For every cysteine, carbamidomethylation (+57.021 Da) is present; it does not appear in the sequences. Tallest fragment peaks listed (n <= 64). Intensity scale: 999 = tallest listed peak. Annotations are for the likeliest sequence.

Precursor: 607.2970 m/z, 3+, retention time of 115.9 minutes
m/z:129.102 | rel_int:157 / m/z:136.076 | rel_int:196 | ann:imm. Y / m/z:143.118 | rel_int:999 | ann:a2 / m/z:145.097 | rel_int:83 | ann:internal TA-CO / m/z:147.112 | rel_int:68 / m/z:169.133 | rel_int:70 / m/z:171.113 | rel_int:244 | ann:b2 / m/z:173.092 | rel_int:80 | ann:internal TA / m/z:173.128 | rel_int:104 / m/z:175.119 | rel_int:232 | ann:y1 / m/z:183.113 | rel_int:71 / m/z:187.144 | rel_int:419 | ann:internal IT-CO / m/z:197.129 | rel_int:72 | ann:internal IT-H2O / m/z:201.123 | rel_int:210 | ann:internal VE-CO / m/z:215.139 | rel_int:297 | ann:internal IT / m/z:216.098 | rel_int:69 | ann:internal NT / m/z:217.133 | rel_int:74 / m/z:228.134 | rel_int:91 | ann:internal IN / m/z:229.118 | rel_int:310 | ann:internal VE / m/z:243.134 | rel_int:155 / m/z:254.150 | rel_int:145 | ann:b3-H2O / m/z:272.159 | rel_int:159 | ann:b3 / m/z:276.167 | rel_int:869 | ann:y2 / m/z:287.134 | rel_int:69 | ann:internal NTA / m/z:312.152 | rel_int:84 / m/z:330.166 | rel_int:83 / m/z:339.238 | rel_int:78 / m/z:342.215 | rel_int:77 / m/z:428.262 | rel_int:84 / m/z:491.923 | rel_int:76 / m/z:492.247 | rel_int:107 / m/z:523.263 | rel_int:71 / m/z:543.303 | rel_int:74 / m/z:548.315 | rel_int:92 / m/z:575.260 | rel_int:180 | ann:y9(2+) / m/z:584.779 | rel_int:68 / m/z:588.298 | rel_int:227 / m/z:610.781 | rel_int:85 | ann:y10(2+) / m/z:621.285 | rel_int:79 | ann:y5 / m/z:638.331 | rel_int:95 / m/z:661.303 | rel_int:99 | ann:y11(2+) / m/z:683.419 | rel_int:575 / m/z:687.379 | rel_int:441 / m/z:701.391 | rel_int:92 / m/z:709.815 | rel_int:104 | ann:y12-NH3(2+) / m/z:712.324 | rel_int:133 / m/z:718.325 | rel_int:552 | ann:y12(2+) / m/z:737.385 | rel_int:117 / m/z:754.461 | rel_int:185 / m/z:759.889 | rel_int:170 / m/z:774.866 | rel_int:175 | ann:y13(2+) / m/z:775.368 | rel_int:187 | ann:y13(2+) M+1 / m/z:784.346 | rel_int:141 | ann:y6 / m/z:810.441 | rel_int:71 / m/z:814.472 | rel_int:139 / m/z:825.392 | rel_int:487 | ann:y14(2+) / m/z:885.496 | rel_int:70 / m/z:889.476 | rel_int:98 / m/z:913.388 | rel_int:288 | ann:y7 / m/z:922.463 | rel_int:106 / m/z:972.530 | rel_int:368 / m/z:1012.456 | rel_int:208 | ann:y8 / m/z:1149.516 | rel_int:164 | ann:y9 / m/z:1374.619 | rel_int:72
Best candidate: GITINTAHVEYETDTR, 99%
Modified residues: none; Monoisotopic mass: 1818.8748 Da; Bond coverage: 12 of 15; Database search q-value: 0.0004; Observed mass: 1818.869 Da

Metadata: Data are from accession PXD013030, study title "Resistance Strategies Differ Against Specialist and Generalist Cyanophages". Conditions of this sample: organism: Synechococcus; treatment: cyanophage infection. Proteins were subjected to digestion with trypsin. The measurements used Q Exactive as the mass spectrometer and HCD for fragmentation.